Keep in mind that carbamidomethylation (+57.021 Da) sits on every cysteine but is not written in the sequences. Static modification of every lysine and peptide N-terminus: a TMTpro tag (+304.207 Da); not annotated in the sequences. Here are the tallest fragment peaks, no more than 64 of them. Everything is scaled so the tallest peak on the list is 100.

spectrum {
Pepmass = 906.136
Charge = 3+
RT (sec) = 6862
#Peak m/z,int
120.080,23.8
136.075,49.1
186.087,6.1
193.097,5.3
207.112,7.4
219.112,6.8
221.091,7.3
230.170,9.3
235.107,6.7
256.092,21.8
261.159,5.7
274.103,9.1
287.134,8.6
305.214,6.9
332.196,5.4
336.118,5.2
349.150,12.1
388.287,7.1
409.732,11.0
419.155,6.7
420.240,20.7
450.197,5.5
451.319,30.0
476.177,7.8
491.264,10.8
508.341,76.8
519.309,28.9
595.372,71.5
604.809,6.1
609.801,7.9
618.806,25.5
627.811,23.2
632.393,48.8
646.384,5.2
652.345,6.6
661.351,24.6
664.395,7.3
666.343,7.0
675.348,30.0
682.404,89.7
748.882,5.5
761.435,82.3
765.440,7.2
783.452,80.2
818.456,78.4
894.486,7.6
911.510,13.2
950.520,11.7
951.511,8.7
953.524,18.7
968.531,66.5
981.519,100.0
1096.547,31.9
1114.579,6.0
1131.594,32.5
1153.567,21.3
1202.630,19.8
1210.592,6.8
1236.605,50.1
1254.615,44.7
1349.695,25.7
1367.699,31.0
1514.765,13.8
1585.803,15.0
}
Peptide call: DVLEGYN[+0.9840]GTIFAYGQTSSGK
Estimated probability: 99%
Alternatives: none
PTMs: deamidation on N7 | Intensity explained: 89% | Cleavages seen: 19 of 19
Marked peaks: 120.080 immonium F | 136.075 immonium Y | 186.087 int. GQ | 193.097 int. GY-CO | 207.112 int. AY-CO | 219.112 int. FA | 221.091 int. GY | 235.107 int. AY | 256.092 int. N[+0.9840]GT-H2O | 261.159 int. IF | 274.103 int. N[+0.9840]GT | 287.134 int. GQT | 305.214 whole tag | 332.196 int. IFA | 336.118 int. GYN[+0.9840] | 349.150 int. YGQ | 420.240 b1 | 450.197 int. YGQT | 451.319 y1 | 508.341 y2 | 519.309 b2 | 595.372 y3 | 632.393 b3 | 664.395 y4-H2O | 666.343 y10-H2O++ | 675.348 y10++ | 682.404 y4 | 761.435 b4 | 765.440 y5-H2O | 783.452 y5 | 818.456 b5 | 894.486 y6-NH3 | 911.510 y6 | 950.520 y7-H2O | 951.511 y7-NH3 | 953.524 a6 | 968.531 y7 | 981.519 b6 | 1096.547 b7 | 1131.594 y8 | 1153.567 b8 | 1202.630 y9 | 1236.605 b9-H2O | 1254.615 b9 | 1349.695 y10 | 1367.699 b10 | 1514.765 b11 | 1585.803 b12

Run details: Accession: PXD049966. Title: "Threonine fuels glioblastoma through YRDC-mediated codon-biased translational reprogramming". Sample species: Homo sapiens. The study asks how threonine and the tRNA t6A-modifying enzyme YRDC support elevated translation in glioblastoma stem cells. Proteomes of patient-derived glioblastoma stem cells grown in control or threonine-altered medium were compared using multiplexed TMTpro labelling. The sample: strain: GSC456; material: glioblastoma stem cells; health: glioblastoma; fraction: 04. Enzyme used for proteolysis: trypsin. Note that the data were acquired on Orbitrap Fusion Lumos with HCD fragmentation.